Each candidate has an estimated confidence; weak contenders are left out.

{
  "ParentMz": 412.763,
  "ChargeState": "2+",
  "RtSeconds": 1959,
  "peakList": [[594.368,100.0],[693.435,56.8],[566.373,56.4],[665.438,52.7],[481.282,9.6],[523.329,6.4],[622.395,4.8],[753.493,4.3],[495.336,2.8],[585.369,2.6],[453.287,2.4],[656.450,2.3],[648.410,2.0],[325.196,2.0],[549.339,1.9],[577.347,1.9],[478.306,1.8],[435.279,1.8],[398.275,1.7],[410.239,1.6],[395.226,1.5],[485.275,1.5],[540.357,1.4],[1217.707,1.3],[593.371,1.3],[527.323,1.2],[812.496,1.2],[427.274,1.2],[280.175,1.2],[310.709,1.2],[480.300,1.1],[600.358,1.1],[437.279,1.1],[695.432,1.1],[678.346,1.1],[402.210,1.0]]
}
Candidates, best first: {"APAAVALVL": 0.99}
Formula: C39H69N9O10 | Share of listed intensity explained: 86% | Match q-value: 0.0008 | From protein: Tumor suppressor ARF (CDKN2A, Q8N726) | Organism: Homo sapiens | Order taken from the database: P2-V5
Assignments: b5 410.239 | a6 453.287 | b6 481.282 | PAAVAL internal 523.329 | a7 566.373 | b7 594.368 | a8 665.438 | b8 693.435 | y8 753.493

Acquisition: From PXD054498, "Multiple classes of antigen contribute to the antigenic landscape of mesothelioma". The sample was taken from Homo sapiens. Recorded for this sample: material: pleural effusion cells; clinical group: epithelioid malignant pleural mesothelioma; extract: HLA class I peptides (W6/32 immunoprecipitation). Measurement was carried out with no protease digestion. MS used: Bruker Daltonics timsTOF series.